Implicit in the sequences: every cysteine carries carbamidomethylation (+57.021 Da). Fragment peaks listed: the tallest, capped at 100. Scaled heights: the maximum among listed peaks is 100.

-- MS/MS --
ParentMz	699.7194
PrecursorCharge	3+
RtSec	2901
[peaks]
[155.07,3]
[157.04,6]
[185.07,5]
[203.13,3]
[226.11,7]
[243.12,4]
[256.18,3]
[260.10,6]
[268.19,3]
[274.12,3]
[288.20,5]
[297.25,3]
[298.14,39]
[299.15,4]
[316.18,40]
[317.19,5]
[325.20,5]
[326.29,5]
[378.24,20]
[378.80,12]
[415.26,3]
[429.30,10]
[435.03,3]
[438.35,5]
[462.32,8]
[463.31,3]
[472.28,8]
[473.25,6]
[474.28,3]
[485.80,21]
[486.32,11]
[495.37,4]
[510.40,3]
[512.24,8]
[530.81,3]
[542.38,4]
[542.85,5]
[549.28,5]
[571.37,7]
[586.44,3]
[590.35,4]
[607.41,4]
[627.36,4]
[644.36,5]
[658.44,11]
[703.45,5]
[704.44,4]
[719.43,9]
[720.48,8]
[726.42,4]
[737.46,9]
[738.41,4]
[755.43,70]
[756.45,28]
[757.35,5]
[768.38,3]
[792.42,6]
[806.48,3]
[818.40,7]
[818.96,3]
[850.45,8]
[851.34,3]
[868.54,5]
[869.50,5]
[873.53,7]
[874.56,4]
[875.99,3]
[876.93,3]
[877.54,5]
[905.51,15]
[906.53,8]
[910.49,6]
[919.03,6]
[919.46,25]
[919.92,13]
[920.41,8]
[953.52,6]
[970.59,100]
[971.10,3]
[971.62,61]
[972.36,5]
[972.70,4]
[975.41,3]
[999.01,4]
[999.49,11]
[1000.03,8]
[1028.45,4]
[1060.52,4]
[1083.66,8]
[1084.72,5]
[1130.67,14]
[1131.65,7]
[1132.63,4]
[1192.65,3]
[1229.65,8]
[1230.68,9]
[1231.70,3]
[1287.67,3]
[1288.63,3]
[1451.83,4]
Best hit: VGYPLDFIPGAVIPSVGGNPK [confident]
Mass error: +2.7 ppm; Explained intensity: 40%; Protein match: Phosphoenolpyruvate carboxykinase (ATP) (pckA, A9A589); Location: 290-310; Taxon: Nitrosopumilus maritimus; Measured neutral mass: 2096.136 Da; Order taken from the database: Y3-F7, P9-A11, G18-K21
What each peak is: {"y4": 415.26, "y5": 472.28, "y6": 571.37, "y7": 658.44, "y8": 755.43, "y8^2": 378.24, "y9": 868.54, "y13": 1192.65, "y19^2": 970.59, "y20^2": 999.49, "b2": 157.04, "b7": 792.42, "b8": 905.51, "b11": 1130.67, "b12": 1229.65, "y8-H2O": 737.46, "y9-H2O": 850.45, "b5-H2O": 512.24, "b6-H2O": 627.36, "y8 iso1": 756.45, "y9-H2O iso1": 851.34, "b8 iso1": 906.53, "b11 iso1": 1131.65}

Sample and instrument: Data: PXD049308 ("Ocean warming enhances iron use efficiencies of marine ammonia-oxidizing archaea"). The material is from Nitrosopumilus maritimus SCM1. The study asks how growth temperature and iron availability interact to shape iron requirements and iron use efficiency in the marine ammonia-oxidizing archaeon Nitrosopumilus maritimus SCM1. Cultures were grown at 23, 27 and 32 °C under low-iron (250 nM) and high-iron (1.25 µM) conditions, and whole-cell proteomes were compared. The sample: strain: SCM1; material: whole cells; medium: trace metal clean medium with 1 mM ammonia. Peptides were produced with trypsin as the protease. Instrument = Orbitrap Fusion. Fragments were measured at unit resolution, so match them within 0.5 m/z.